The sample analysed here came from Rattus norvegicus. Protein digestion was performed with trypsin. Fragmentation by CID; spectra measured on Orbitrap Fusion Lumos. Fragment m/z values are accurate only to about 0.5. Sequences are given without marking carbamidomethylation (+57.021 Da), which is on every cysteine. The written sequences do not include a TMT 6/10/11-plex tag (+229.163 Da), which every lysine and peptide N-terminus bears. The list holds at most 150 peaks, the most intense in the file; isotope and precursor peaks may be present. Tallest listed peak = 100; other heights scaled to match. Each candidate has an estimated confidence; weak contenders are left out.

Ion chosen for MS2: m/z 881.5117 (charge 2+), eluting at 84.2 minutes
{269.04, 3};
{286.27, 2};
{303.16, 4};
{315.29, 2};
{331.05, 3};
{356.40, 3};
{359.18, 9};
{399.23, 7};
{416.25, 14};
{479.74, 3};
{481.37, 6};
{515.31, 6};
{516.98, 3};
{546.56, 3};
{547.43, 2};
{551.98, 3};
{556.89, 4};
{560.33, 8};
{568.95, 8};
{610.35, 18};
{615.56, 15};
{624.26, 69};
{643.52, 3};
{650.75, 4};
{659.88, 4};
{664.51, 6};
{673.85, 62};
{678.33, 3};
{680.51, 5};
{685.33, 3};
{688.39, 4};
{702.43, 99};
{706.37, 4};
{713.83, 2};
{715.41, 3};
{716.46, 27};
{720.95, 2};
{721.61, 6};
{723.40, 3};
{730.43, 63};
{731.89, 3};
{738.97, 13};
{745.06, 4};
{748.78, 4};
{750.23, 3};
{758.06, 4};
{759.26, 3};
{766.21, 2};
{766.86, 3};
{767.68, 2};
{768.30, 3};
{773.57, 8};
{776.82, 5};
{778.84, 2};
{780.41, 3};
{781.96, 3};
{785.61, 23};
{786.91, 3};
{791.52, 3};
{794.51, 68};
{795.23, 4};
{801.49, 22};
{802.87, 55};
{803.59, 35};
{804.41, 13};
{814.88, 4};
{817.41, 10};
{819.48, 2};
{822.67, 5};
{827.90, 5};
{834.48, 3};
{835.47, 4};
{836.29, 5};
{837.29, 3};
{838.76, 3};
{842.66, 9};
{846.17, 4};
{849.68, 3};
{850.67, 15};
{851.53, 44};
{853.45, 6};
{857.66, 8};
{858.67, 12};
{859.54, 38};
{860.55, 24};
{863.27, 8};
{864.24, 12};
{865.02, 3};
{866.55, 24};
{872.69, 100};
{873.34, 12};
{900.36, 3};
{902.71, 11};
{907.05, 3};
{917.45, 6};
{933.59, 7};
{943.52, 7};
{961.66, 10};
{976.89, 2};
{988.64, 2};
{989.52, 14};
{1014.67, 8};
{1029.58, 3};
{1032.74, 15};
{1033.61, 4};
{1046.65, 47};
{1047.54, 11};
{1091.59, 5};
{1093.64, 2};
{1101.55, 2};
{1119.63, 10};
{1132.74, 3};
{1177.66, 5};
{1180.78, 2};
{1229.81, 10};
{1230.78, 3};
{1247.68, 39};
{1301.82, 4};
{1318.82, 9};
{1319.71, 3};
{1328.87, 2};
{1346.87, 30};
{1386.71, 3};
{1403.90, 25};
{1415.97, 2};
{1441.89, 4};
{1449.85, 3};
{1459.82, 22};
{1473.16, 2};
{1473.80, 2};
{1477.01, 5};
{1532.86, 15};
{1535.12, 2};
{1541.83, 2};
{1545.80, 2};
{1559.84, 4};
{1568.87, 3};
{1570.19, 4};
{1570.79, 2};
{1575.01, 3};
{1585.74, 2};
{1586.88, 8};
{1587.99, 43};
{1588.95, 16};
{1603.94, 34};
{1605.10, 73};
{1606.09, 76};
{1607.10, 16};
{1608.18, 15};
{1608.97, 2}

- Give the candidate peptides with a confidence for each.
  EKGSTASQVLQR
Chance of being right: 99%
Runners-up: -

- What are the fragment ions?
  - y2, 303.16
- y3, 416.25
- y4, 515.31
- y5, 643.52
- y6, 730.43
- y7, 801.49
- y8, 902.71
- y9, 989.52
- y10, 1046.65
- y11, 1403.90
- y11^2, 702.43
- b1, 359.18
- b2, 716.46
- b3, 773.57
- b4, 860.55
- b5, 961.66
- b6, 1032.74
- b7, 1119.63
- b7^2, 560.33
- b8, 1247.68
- b9, 1346.87
- b9^2, 673.85
- b10, 1459.82
- b11, 1587.99
- b11^2, 794.51
- y3-NH3, 399.23
- y10-NH3, 1029.58
- b4-H2O, 842.66
- b5-H2O, 943.52
- b6-H2O, 1014.67
- b8-H2O, 1229.81
- b9-H2O, 1328.87
- b10-H2O, 1441.89
- a5, 933.59
- a9, 1318.82
- precursor-H2O^2, 872.69
- precursor-NH3^2, 873.34
- b6 13C, 1033.61
- y10 13C, 1047.54
- b11 13C, 1588.95

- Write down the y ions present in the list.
  y2, y3, y4, y5, y6, y7, y8, y9, y10 and y11.

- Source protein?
  Solute carrier family 25 member 3 (Slc25a3, P16036), residues 288 to 299.